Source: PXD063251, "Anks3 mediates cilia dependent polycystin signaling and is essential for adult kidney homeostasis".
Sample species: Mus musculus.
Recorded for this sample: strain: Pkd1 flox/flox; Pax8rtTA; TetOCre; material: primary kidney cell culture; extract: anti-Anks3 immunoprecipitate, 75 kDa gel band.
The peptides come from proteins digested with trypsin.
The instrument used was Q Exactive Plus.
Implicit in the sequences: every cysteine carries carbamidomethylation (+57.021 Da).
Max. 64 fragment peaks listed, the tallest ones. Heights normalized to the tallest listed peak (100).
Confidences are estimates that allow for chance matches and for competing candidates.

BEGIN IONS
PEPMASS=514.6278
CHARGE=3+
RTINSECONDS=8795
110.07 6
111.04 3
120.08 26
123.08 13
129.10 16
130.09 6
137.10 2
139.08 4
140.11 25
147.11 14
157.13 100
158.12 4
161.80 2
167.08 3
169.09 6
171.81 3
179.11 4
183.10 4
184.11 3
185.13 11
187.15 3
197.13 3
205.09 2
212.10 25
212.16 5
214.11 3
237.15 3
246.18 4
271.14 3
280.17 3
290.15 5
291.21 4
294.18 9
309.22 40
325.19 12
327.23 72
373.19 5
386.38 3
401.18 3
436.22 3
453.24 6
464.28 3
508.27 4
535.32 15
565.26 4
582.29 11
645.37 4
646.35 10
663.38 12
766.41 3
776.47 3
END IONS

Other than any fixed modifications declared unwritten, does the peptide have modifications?
No.

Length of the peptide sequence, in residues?
Residues: 14.

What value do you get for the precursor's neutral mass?
Using (m/z − 1.00728) × 3, the mass is 1540.862 Da.

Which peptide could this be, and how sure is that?
ALPNIQEIQAAFVK
How sure: very high

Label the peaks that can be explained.
y1 at 147.11, y2 at 246.18, y3++ at 197.13, y4 at 464.28, y5 at 535.32, y6 at 663.38, y7 at 776.47, b2 at 185.13, b7 at 766.41, y1-H2O at 129.10, y1-NH3 at 130.09, y6-NH3 at 646.35, y9-H2O++ at 508.27, a2 at 157.13, int QAA at 271.14, int AAF at 290.15, int LPN at 325.19, int PNIQ at 453.24, int PNIQE at 582.29, F immonium at 120.08